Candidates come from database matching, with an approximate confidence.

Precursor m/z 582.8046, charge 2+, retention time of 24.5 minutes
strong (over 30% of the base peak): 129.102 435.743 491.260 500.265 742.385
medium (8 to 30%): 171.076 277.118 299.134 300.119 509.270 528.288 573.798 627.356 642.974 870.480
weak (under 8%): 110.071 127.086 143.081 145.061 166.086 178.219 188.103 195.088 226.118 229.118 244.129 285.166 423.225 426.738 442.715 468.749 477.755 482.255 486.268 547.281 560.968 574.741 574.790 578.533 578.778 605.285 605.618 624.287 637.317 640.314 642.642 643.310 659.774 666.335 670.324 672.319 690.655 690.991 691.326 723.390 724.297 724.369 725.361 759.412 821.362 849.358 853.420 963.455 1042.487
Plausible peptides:
#1 RQKDVDKEF: 99%
Monoisotopic mass: 1163.5935 Da; Precursor error: +1.0 ppm; Matched intensity: 56%; Protein: Ceruloplasmin (CP, P00450); Position in protein: 570-578; Species: Homo sapiens
Fragment annotation:
- 166.086: y1
- 244.129: int KD
- 277.118: y2-H2O
- 285.166: b2
- 423.225: y3
- 426.738: b7-H2O^2
- 435.743: b7^2
- 491.260: b8-H2O^2
- 500.265: b8^2
- 528.288: b4
- 573.798: prec-H2O^2
- 627.356: b5
- 637.317: y5
- 724.369: b6-H2O
- 725.361: b6-NH3
- 742.385: b6
- 870.480: b7

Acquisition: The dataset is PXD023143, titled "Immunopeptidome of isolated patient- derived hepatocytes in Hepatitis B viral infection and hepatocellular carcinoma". Organism of origin: Homo sapiens. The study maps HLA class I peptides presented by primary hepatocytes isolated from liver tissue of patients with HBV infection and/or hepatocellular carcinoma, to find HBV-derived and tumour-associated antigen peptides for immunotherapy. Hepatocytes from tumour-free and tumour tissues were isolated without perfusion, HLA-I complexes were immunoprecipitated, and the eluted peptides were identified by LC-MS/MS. Conditions of this sample: extract: HLA-I bound peptides (immunoprecipitation). Peptides analyzed as is, no protease digest. MS instrument: Orbitrap Fusion Lumos | fragmentation: HCD.